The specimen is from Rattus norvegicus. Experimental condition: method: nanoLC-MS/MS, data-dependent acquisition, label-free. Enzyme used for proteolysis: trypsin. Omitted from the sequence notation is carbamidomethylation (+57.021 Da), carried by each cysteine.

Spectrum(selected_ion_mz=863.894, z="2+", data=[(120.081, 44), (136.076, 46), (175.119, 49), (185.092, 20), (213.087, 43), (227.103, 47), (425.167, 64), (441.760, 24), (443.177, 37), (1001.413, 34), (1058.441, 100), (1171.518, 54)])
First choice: DPETLLGYSMVGCQ[+0.9840]R
P(correct): 0.85
Alternative assignments: other 0.15
Share of listed intensity explained: 88%
Backbone bonds with an ion: 6 of 14
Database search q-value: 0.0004
Species: Rattus norvegicus
Observed mass: 1725.773 Da
Order not shown by the fragments: D1-P2, E3-T4, Y8-Q14
Marked peaks: {"Y immonium": 136.076, "y1": 175.119, "a2": 185.092, "b2": 213.087, "int. PE": 227.103, "b4-H2O": 425.167, "b4": 443.177, "y8": 1001.413, "y9": 1058.441, "y10": 1171.518}